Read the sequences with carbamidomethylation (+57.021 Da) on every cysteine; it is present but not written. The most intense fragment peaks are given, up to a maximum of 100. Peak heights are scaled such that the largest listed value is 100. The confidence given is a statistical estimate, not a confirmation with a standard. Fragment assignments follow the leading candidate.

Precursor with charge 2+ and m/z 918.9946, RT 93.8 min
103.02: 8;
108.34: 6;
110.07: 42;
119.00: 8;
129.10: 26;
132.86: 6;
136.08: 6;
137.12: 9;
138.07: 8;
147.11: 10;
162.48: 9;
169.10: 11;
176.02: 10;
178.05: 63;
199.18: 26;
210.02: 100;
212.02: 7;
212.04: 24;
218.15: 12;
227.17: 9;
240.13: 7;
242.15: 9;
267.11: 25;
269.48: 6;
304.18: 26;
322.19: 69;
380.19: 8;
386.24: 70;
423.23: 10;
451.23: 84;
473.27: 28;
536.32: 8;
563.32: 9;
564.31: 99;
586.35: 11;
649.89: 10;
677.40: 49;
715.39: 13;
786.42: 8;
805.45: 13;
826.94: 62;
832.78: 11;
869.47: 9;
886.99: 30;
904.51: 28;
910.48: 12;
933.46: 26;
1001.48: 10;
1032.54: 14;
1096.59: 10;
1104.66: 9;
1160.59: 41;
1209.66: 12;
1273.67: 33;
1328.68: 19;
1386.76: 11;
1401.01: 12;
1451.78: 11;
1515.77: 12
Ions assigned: immonium H at 110.07; y1-H2O at 129.10; y1 at 147.11; internal PA at 169.10; internal LI-CO at 199.18; y2 at 218.15; internal LI at 227.17; internal PAA at 240.13; internal IQ at 242.15; internal HE at 267.11; b3-H2O at 304.18; b3 at 322.19; internal IHE at 380.19; y4 at 386.24; a4 at 423.23; b4 at 451.23; y5 at 473.27; a5 at 536.32; b5 at 564.31; y6 at 586.35; b6 at 677.40; y7 at 715.39; y8 at 786.42; b7 at 805.45; y15 2+ at 826.94; y9-CH4SO at 869.47; precursor-CH4SO 2+ at 886.99; b8 at 904.51; precursor-NH3 2+ at 910.48; y9 at 933.46; y10 at 1032.54; y11-CH4SO at 1096.59; y11 at 1160.59; y12 at 1273.67; y13 at 1386.76
Ranking:
1) AIHELIQVM[+15.9949]AELSPAAK 0.99
Elemental formula: C81H137N21O25S
Mass error: -3.7 ppm
Explained intensity: 71%
Bonds covered: 14 of 16
From protein: Interferon gamma (IFNG, P01579)
Organism: Homo sapiens
Measured neutral mass: 1835.975 Da
Residues the ladder does not order: A1-I2, P14-A15

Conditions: Sample source (organism): Homo sapiens. The sample: material: UPS1 protein standard spike-in; dose: 300 fmol UPS1; method: Q Exactive shotgun LC-MS/MS. Digested with trypsin. Peptides were fragmented with HCD.